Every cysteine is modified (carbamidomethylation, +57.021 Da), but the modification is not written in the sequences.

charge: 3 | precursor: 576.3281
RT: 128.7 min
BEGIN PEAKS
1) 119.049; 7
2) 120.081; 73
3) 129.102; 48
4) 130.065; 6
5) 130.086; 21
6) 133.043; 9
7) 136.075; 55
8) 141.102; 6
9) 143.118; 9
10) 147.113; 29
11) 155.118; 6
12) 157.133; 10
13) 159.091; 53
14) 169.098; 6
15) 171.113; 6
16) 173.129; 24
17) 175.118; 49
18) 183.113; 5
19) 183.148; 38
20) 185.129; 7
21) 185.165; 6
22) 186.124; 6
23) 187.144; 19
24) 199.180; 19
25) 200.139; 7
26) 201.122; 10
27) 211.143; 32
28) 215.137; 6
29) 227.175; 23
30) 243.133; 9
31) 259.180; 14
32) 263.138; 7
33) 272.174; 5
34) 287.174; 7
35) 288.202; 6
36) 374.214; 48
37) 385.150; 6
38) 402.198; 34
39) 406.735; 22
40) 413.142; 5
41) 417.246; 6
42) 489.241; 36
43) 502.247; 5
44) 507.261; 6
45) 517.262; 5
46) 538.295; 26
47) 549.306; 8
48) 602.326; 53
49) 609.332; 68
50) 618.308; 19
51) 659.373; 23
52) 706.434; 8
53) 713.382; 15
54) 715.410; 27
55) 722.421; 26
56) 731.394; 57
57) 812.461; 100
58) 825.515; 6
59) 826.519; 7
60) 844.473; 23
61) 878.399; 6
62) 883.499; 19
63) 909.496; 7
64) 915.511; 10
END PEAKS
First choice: KTATDTLIAPLLDAGAR [99%]
Theoretical neutral mass: 1725.9625 Da
Error: -0.0 ppm
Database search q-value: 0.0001
Organism: Mus musculus
Residues the ladder does not order: K1-D5, A14-A16
Ions assigned: {"y1": 175.118, "y4": 374.214, "y8++": 406.735, "y5": 489.241, "b5": 517.262, "y6": 602.326, "b6": 618.308, "b7-H2O": 713.382, "y7": 715.410, "b7": 731.394, "y8": 812.461, "b8": 844.473, "y9": 883.499, "b9": 915.511}

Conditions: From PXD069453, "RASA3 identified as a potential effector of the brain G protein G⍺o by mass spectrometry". The sample originates from Mus musculus. Sample details: material: whole brain lysate immunoprecipitate; treatment: anti-Gαo IP, GDP; dose: 100 µM nucleotide; extract: gel plug in-gel tryptic digest. The proteins had been digested by trypsin. Acquired on Q Exactive Plus.